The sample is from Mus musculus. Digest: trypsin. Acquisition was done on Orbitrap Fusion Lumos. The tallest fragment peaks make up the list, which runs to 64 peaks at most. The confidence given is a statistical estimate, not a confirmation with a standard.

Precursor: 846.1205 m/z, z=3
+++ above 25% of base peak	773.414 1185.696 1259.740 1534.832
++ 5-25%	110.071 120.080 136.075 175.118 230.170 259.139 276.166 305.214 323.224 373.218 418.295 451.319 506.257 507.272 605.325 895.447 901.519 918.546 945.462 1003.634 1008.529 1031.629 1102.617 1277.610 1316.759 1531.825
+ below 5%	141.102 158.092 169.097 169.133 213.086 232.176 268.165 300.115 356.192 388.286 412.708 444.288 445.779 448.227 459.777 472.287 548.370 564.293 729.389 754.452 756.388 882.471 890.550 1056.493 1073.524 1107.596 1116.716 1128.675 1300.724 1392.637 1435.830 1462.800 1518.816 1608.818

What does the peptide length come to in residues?
Number of residues: 21.

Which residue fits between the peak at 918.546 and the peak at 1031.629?
The difference is 113.083, which corresponds to leucine or isoleucine (L/I), residue mass 113.084.

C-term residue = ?
R, arginine.

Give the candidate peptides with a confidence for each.
[TMTpro]-RPVGGFLLDGFQGDPAVTETR, 0.99

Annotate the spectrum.
F immonium 120.080 | internal PA-CO 141.102 | y1-NH3 158.092 | internal PA 169.097 | y1 175.118 | internal DP 213.086 | y2-NH3 259.139 | internal PAV 268.165 | y2 276.166 | whole tag 305.214 | b6++ 459.777 | y4 506.257 | y5 605.325 | b5-NH3 754.452 | y7-NH3 756.388 | y7 773.414 | b14++ 882.471 | a6 890.550 | b6-NH3 901.519 | b6 918.546 | y9 945.462 | a7 1003.634 | b7 1031.629 | y10-NH3 1056.493 | y10 1073.524 | b9 1259.740 | y12 1277.610 | b10 1316.759 | y13 1392.637

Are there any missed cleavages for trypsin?
Missed sites: 0.

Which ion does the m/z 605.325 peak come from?
The ion at m/z 605.325 is y5, corresponding to the last 5 residues (VTETR), charge 1+.

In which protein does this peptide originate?
Queuine tRNA-ribosyltransferase accessory subunit 2 (Qtrt2, B8ZXI1), residues 212 to 232.